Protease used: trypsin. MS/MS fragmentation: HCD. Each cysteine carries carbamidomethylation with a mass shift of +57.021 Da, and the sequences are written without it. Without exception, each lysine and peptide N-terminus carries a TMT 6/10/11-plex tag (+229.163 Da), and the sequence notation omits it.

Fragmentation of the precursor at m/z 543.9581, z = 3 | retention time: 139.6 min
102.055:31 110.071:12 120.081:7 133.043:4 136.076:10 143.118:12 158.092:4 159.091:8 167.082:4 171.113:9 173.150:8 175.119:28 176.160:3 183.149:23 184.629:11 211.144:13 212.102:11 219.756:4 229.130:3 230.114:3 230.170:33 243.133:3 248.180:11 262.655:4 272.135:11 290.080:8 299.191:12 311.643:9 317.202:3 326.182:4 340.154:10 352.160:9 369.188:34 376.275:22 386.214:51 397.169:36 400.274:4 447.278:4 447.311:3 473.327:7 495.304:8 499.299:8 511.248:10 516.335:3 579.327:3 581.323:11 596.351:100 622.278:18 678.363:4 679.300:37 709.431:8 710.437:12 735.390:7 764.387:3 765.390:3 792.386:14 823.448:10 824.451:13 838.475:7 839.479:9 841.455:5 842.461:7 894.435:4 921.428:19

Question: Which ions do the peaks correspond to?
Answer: y1 at 175.119, y3 at 386.214, y4 at 499.299, y5 at 596.351, y6 at 709.431, y7 at 838.475, b1 at 397.169, b3 at 622.278, b4 at 679.300, b5 at 792.386, b6 at 921.428, y1-NH3 at 158.092, y2-NH3 at 272.135, y3-NH3 at 369.188, y5-NH3 at 579.327, b4-H3PO4 at 581.323, b6-H3PO4 at 823.448, a5 at 764.387, int(GL-CO) at 143.118, int(GL) at 171.113, int(LP-CO) at 183.149, int(LP) at 211.144, int(PN) at 212.102, int(LE) at 243.133, E immonium at 102.055, tag ion at 230.170

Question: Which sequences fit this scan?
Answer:
1) S[+79.9663]PQGLELPLPNR [99%]

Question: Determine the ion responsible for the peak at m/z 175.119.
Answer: It is y1 at m/z 175.119: the last residue (R), charge 1+.